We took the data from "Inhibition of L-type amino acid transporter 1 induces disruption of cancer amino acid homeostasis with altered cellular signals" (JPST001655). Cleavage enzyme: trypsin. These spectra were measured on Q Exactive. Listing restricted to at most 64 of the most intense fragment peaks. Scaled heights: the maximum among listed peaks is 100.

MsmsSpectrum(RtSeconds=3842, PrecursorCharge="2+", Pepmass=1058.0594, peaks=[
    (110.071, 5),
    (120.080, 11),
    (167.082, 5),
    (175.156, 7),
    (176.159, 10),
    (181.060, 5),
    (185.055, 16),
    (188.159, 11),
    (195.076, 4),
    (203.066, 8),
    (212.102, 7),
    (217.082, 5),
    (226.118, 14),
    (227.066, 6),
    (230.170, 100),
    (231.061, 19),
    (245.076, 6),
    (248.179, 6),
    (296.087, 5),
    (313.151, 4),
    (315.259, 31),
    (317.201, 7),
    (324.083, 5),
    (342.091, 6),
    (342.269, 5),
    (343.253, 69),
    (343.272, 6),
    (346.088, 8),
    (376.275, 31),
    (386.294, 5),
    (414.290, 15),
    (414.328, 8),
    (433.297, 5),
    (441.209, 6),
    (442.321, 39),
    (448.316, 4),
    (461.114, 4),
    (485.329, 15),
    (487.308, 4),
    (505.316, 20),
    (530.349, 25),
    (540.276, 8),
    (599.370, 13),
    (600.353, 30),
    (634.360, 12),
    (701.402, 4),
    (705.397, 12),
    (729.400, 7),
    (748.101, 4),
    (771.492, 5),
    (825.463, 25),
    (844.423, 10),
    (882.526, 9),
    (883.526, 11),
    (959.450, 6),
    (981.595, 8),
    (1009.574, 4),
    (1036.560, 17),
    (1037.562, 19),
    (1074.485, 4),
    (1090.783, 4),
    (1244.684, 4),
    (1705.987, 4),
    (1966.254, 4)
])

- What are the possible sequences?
  (+229.16)-IVPQSQVPNPES(+79.97)PGK(+229.16) - probable

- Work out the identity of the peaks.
  y1 at 376.275; y2 at 433.297; y3 at 530.349; b1 at 343.253; b2 at 442.321; b6 at 882.526; b7 at 981.595; y4-98 at 599.370; y6-98 at 825.463; y8-98 at 1036.560; a1 at 315.259; a2 at 414.328; int PQS at 313.151; int PQSQ at 441.209; int PQSQV at 540.276; tag ion at 230.170; b6 13C at 883.526; y8-98 13C at 1037.562

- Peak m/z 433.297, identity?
  m/z 433.297 represents y2, namely the last 2 residues (GK), charge 1+.

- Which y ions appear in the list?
  y1, y2 and y3.

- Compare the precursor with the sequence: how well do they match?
  The m/z should be 1058.0662 in theory, so the error is -6.4 ppm.